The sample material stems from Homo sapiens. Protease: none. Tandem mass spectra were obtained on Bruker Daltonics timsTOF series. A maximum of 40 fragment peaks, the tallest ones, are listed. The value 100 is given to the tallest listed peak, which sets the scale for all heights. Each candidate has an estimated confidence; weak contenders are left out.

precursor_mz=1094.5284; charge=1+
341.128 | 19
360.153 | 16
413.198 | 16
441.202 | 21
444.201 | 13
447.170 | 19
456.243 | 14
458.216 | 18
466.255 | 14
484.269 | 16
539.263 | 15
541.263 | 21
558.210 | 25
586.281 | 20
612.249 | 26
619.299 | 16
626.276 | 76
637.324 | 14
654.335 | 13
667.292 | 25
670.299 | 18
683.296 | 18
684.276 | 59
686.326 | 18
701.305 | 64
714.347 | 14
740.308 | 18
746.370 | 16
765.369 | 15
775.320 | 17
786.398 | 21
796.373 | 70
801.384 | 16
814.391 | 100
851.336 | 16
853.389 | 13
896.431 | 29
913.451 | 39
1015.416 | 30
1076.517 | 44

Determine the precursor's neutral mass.
1093.521 Da [(m/z − 1.00728) × 1].

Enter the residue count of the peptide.
Residue count: 9.

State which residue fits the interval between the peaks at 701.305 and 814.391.
The distance between the peaks is 113.086, which fits the residue mass of leucine or isoleucine (L/I), 113.084.

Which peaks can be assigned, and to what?
| m/z | ion |
|---|---|
| 637.324 | y5 |
| 458.216 | b4 |
| 586.281 | b5 |
| 701.305 | b6 |
| 814.391 | b7 |
| 913.451 | b8 |
| 619.299 | y5-H2O |
| 441.202 | b4-NH3 |
| 683.296 | b6-H2O |
| 684.276 | b6-NH3 |
| 796.373 | b7-H2O |
| 896.431 | b8-NH3 |
| 786.398 | a7 |
| 1076.517 | prec-H2O |
| 444.201 | int. TVQD |
| 456.243 | int. VQDI |

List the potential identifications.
{"QETVQDIVY": "almost certain, 99%"}
Probably mixed in: EIIQSTEEF (1+, m/z 1095.51): b4 484.269, y5 612.249, y6 740.308, b7 801.384, y7 853.389